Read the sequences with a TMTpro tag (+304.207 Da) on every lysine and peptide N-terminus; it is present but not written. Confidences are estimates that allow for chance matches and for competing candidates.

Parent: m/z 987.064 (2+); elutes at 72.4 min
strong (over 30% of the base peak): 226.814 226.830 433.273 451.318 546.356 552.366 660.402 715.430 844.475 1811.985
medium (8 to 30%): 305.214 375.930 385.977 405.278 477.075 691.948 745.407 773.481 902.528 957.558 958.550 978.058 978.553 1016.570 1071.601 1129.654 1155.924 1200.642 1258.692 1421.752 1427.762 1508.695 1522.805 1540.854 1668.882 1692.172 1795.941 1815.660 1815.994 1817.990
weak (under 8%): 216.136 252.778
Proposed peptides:
* QLNIENLEYTK: 0.99
Modified residues: only the fixed ones | Chemical formula: C76[13C]14H147N17[15N]4O27 | Calculated monoisotopic mass: 1972.1126 Da | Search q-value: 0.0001 | From protein: Outer membrane protein beta-barrel domain-containing protein (Bd3168, Q6MII9) | Position in protein: 201-211 | Order not fixed by the main ion series: none
Labelled peaks: 451.32 (y1); 552.37 (y2); 715.43 (y3); 844.48 (y4); 957.56 (y5); 1071.60 (y6); 1200.64 (y7); 1427.76 (y9); 1540.85 (y10); 433.27 (b1); 546.36 (b2); 660.40 (b3); 773.48 (b4); 902.53 (b5); 1016.57 (b6); 1129.65 (b7); 1258.69 (b8); 1421.75 (b9); 1522.81 (b10); 405.28 (a1); 978.06 (parent-H2O 2+); 978.55 (parent-NH3 2+); 305.21 (intact tag)

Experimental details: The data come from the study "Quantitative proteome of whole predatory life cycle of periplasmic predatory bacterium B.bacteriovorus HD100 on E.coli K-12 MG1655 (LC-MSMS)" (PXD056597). The sample was obtained from Bdellovibrio bacteriovorus HD100. Sample details: strain: HD100 and K-12 MG1655; material: cell pellet; genotype: wild type; medium: Ca/HEPES buffer. The protease here was trypsin. What were the spectra measured on? Orbitrap Fusion Lumos.